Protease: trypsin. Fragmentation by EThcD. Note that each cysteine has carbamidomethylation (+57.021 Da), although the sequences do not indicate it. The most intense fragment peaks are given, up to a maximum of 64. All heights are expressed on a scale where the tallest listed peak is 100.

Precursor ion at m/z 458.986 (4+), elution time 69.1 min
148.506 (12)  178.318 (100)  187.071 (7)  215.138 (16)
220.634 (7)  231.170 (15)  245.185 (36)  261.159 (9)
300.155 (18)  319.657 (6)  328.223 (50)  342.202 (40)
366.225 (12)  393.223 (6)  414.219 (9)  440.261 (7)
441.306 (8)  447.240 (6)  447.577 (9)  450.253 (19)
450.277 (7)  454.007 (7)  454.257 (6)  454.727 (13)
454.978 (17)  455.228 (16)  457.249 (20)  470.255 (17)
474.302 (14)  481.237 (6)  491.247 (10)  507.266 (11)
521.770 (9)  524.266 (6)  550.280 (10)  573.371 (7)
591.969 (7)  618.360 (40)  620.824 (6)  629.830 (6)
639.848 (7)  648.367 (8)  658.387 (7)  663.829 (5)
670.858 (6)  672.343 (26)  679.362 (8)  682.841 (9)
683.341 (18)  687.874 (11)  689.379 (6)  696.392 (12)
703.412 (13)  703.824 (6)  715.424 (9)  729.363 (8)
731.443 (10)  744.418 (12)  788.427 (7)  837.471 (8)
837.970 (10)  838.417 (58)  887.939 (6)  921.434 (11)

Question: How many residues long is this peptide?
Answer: The peptide has 16 residues.

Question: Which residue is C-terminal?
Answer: Arginine (R).

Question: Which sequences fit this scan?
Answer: IMAHLSKDEGLMNAFR
Probability correct: 0.99

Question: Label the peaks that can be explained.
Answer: 838.417 c15^2, 672.343 c12^2, 457.249 c8^2, 300.155 EGL internal, 470.255 c4, 454.978 precursor-17^4 isotope, 455.228 precursor-17^4 2nd isotope, 454.727 precursor-17^4, 507.266 y4, 921.434 z8, 550.280 c10^2, 491.247 z4, 521.770 c9^2, 682.841 z12^2, 729.363 c13^2, 393.223 y3, 319.657 y5^2, 663.829 b12^2

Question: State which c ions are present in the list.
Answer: c4, c8, c9, c10, c12, c13 and c15.

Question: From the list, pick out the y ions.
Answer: y3, y4 and y5.

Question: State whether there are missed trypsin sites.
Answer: Count: 1. Location: after K7.